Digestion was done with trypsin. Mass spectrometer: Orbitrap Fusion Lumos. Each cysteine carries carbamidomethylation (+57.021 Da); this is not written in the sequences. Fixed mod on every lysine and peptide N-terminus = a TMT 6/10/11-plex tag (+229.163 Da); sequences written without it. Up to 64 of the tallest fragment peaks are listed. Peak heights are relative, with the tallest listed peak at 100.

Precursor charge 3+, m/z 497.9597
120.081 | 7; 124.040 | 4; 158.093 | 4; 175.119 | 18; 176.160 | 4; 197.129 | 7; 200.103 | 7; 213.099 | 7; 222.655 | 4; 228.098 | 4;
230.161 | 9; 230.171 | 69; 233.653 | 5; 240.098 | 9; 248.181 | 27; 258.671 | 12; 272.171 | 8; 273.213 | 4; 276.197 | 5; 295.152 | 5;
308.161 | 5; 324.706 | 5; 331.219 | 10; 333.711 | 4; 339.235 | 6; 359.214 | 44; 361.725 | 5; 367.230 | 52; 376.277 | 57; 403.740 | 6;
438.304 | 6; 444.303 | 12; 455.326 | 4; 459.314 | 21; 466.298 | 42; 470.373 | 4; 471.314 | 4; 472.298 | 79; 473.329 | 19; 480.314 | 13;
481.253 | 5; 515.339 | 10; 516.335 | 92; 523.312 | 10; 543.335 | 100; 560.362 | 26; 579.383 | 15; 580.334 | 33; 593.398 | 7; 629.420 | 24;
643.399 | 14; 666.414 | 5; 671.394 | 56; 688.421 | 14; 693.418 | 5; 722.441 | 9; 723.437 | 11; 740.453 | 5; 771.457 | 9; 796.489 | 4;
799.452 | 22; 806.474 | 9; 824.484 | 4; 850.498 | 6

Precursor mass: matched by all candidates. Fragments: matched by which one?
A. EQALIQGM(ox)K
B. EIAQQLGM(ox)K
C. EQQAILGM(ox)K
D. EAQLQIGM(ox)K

Choose B, EIAQQLGM(ox)K. Ion matches (b and y): 5 for A, 9 for B, 6 for C and 7 for D.

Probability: 0.99
Ions assigned: [(376.277, "y1"), (523.312, "y2"), (580.334, "y3"), (693.418, "y4"), (359.214, "b1"), (472.298, "b2"), (543.335, "b3"), (671.394, "b4"), (799.452, "b5"), (459.314, "y2-64"), (516.335, "y3-64"), (629.420, "y4-64"), (331.219, "a1"), (444.303, "a2"), (515.339, "a3"), (643.399, "a4"), (771.457, "a5"), (230.171, "cleaved tag")]